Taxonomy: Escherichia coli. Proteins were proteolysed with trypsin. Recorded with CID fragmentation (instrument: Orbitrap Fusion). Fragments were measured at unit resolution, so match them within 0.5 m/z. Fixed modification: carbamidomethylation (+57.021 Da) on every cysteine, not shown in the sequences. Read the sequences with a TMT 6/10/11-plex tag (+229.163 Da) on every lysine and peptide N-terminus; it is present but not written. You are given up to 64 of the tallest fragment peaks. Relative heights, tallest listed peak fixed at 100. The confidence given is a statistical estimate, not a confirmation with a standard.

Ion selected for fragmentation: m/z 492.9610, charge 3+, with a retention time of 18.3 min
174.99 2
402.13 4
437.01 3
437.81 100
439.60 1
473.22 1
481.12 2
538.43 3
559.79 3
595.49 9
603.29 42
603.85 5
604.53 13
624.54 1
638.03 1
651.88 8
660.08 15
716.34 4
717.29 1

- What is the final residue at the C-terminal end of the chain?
  It is arginine (R).

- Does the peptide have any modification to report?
  None.

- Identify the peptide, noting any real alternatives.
  1. GDKDPFALR [near certain, 99%]

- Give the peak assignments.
  402.13: b2
437.81: b4^2+
538.43: y7^2+
559.79: b6^2+
595.49: b7^2+
603.29: y5
651.88: b8^2+

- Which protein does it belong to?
  Glycine--tRNA ligase beta subunit (glyS, P67031), residues 473 to 481.

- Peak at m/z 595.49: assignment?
  m/z 595.49 is b7^2+: the first 7 residues (GDKDPFA), charge 2+.

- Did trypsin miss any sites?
  missed=1; after K3.